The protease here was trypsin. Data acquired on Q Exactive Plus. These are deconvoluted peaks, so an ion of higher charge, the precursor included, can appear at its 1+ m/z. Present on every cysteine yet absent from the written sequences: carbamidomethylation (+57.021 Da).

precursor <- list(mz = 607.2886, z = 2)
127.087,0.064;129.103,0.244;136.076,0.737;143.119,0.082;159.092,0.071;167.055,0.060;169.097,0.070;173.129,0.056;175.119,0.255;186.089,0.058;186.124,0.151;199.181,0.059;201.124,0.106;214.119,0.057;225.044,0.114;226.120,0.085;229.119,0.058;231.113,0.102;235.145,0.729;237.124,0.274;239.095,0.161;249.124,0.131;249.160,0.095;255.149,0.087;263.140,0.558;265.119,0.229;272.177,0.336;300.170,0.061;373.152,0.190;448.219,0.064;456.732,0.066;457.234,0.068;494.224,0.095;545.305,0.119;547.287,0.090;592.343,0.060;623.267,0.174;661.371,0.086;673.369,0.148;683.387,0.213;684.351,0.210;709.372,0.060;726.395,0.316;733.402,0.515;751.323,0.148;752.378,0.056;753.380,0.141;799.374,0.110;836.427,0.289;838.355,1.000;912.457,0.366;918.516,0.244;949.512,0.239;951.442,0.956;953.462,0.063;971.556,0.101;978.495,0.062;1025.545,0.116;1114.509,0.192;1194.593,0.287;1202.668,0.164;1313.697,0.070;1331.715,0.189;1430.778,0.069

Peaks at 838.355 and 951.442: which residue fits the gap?
Taking the difference yields 113.087, in agreement with leucine or isoleucine (L/I), residue mass 113.084.

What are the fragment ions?
175.119 [y(1)], 494.224 [y(4)], 623.267 [y(5)], 751.323 [y(6)], 838.355 [y(7)], 951.442 [y(8)], 1114.509 [y(9)], 263.140 [b(2)], 235.145 [a(2)], 136.076 [Y immonium]

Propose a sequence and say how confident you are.
1. VYLSQEMGMR - 0.99

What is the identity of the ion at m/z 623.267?
That peak, m/z 623.267, is y(5): the last 5 residues (EMGMR), charge 1+.